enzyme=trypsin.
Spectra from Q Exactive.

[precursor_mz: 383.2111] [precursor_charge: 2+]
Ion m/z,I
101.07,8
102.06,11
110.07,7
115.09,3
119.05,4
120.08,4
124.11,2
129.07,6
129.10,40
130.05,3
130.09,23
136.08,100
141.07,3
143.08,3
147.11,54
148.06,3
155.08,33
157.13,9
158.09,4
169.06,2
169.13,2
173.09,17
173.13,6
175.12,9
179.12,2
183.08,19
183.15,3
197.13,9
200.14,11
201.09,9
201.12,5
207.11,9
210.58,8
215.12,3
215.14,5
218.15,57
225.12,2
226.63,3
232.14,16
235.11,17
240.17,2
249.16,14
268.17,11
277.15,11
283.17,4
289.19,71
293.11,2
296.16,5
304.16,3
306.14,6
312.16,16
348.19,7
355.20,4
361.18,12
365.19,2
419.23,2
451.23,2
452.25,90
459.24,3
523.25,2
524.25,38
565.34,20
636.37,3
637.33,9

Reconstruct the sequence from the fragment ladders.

Precursor at m/z 383.2111 and 2+, hence neutral mass 764.408 Da.

y ions in order from the C-terminus, measured from water plus a proton (19.018):
y1 147.11: +128.09 = K
y2 218.15: +71.04 = A
y3 289.19: +71.04 = A
y4 452.25: +163.06 = Y
y5 565.34: +113.09 = L/I
y6 636.37: +71.03 = A
Remainder from the last y ion to MH+: 129.04 = E

The sequence assigned to this spectrum is EAIYAAK, and its computed mass is 764.407 Da. The ladders do not distinguish L from I.

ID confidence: almost certain
Peak identities: y1 147.11 | y2 218.15 | y3 289.19 | y4 452.25 | y4^2+ 226.63 | y5 565.34 | y5^2+ 283.17 | y6 636.37 | b2 201.09 | y1-H2O 129.10 | y1-NH3 130.09 | y2-H2O 200.14 | y2-NH3 201.12 | b2-H2O 183.08 | b3-H2O 296.16 | a1 102.06 | a2 173.09 | int(AA-CO) 115.09 | int(AA) 143.08 | int(YA-CO) 207.11 | int(YA) 235.11 | int(IY-CO) 249.16 | int(IY) 277.15 | int(YAA) 306.14 | int(AIY) 348.19 | Imm-Y 136.08